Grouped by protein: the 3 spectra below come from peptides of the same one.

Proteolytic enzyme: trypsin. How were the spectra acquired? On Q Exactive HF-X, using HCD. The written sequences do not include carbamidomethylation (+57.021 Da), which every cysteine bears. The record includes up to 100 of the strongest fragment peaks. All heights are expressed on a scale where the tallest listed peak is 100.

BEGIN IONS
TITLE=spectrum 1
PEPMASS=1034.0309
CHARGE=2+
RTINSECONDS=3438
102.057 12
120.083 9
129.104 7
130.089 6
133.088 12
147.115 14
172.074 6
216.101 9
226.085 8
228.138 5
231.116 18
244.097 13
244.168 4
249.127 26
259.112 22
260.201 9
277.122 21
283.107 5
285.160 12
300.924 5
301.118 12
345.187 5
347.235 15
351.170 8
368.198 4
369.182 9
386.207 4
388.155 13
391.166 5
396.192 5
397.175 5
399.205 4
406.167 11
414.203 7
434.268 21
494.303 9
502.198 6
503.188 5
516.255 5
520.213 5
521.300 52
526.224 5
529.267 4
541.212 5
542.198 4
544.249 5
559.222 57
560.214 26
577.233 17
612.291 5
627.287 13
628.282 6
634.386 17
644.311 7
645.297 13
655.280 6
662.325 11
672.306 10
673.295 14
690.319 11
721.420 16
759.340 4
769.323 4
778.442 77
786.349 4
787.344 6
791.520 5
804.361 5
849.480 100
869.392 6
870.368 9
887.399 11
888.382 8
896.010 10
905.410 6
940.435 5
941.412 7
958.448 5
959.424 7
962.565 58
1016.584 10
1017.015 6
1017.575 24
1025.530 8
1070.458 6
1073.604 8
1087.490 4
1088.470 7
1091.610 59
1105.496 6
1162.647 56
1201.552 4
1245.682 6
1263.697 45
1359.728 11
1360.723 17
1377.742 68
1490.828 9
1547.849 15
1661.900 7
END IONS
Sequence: EFENGLNTAEIAGSISSSLK - high
Fragment matches:
  102.057 a1
  120.083 Imm-F
  129.104 y1-H2O
  130.089 y1-NH3
  147.115 y1
  172.074 int(NG)
  216.101 int(NT)
  226.085 int(EN-H2O)
  228.138 int(LN)
  244.097 int(EN)
  249.127 a2
  259.112 b2-H2O
  260.201 y2
  277.122 b2
  283.107 int(ENG-H2O)
  285.160 int(NGL)
  301.118 int(ENG)
  347.235 y3
  386.207 int(GLNT)
  388.155 b3-H2O
  391.166 int(FEN)
  399.205 int(NGLN)
  406.167 b3
  414.203 int(ENGL)
  434.268 y4
  502.198 b4-H2O
  503.188 b4-NH3
  520.213 b4
  521.300 y5
  559.222 b5-H2O
  577.233 b5
  634.386 y6
  662.325 a6
  672.306 b6-H2O
  673.295 b6-NH3
  690.319 b6
  721.420 y7
  778.442 y8
  786.349 b7-H2O
  787.344 b7-NH3
  804.361 b7
  849.480 y9
  887.399 b8-H2O
  888.382 b8-NH3
  905.410 b8
  958.448 b9-H2O
  959.424 b9-NH3
  962.565 y10
  1073.604 y11-H2O
  1087.490 b10-H2O
  1088.470 b10-NH3
  1091.610 y11
  1105.496 b10
  1162.647 y12
  1201.552 b11-NH3
  1245.682 y13-H2O
  1263.697 y13
  1359.728 y14-H2O
  1360.723 y14-NH3
  1377.742 y14
  1490.828 y15
  1547.849 y16
  1661.900 y17

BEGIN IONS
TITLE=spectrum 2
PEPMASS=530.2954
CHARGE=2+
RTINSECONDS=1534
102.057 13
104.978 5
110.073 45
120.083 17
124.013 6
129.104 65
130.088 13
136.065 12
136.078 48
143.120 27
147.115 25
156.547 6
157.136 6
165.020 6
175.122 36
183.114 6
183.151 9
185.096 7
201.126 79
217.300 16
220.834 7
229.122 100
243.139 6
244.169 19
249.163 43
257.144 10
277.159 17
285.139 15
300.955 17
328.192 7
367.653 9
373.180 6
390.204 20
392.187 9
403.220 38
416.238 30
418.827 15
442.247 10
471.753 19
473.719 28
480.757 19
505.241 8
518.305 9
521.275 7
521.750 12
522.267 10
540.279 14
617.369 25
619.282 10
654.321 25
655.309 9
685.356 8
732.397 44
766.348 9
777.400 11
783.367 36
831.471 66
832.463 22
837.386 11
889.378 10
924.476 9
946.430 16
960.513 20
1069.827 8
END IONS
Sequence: VEVDVKNEK - high
Fragment matches:
  102.057 Imm-E
  129.104 y1-H2O
  130.088 y1-NH3
  147.115 y1
  201.126 a2
  229.122 b2
  328.192 b3
  373.180 y3-NH3
  390.204 y3
  416.238 y7++
  471.753 y8-H2O++
  480.757 y8++
  518.305 y4
  617.369 y5
  732.397 y6
  831.471 y7
  960.513 y8
Apparently also in the isolation window: LYENHPMR (2+), giving y1 175.122, b2 277.159, y3 403.220, y4 540.279, y5 654.321, y6 783.367, y7 946.430

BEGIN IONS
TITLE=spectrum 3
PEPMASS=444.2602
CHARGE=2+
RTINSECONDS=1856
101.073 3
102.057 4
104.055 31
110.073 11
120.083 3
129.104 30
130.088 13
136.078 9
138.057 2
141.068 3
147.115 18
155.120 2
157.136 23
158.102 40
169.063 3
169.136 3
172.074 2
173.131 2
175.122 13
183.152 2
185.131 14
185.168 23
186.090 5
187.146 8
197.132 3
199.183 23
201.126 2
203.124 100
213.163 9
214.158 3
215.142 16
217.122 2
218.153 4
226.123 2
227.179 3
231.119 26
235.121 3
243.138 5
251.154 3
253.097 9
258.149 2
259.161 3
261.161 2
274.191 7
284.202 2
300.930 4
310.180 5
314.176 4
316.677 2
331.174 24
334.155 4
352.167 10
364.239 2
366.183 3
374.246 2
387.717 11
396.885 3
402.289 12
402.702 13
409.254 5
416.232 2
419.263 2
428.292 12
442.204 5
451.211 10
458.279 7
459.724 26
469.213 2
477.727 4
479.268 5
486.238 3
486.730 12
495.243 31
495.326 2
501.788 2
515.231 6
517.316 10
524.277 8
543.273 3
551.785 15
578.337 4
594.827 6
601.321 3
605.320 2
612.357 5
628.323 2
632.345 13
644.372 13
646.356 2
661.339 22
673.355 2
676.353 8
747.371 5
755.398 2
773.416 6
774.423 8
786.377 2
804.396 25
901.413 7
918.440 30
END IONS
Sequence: LLHDVYK - high
Fragment matches:
  110.073 Imm-H
  129.104 y1-H2O
  130.088 y1-NH3
  136.078 Imm-Y
  147.115 y1
  199.183 a2
  227.179 b2
  310.180 y2
  331.174 y5++
  364.239 b3
  387.717 y6++
  409.254 y3
  479.268 b4
  524.277 y4
  578.337 b5
  661.339 y5
  774.423 y6
Apparently also in the isolation window: MVIANGDDDKVR (3+), giving y1 175.122, b2 231.119, y2 274.191, y3 402.289, y4 517.316, y5 632.345, y6 747.371, y7 804.396, y8 918.440

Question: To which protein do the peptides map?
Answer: Threonine--tRNA ligase (thrS, A0A2X0S0J4, Brochothrix thermosphacta).

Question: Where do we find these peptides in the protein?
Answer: EFENGLNTAEIAGSISSSLK (12-31), LLHDVYK (402-408), VEVDVKNEK (573-581).

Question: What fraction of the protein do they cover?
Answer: 36 of the 640 residues, or 6%.